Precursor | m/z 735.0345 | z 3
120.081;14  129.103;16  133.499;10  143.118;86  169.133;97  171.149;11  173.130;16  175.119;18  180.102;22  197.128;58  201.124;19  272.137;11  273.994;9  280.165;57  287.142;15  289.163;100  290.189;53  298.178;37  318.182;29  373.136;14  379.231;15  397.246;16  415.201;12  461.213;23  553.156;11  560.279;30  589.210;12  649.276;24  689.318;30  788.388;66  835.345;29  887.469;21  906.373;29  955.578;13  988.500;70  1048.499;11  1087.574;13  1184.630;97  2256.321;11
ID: (cam)-IFTDDGEAIPVTVVEVGDNR (confidence 0.70) / something unlisted (confidence 0.30)
Neutral mass: 2202.082 Da
Fragment annotation: {"immonium F": 120.08, "a(1)": 143.12, "internal PV-CO": 169.13, "internal VT-CO": 173.13, "y(1)": 175.12, "internal PV": 197.13, "internal VT": 201.12, "y(2)-NH3": 272.14, "internal PVT-H2O": 280.17, "y(2)": 289.16, "a(2)": 290.19, "internal PVT": 298.18, "b(2)": 318.18, "internal DGEA": 373.14, "internal PVTV": 397.25, "y(4)": 461.21, "y(5)": 560.28, "b(5)": 649.28, "y(6)": 689.32, "y(7)": 788.39, "b(7)": 835.35, "y(8)": 887.47, "b(8)": 906.37, "y(9)": 988.50, "y(10)": 1087.57, "y(11)": 1184.63}

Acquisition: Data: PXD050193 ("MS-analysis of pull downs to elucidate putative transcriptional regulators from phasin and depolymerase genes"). The origin of the sample is Cupriavidus necator H16. Sample details: strain: Re2058/pCB113 (derived from H16); material: promoter pull-down eluate from crude protein extract; medium: mineral salts medium with canola oil and urea; treatment: promoter DNA pull-down. The peptides result from digestion with trypsin. MS used: Q Exactive HF. These are deconvoluted peaks, so an ion of higher charge, the precursor included, can appear at its 1+ m/z.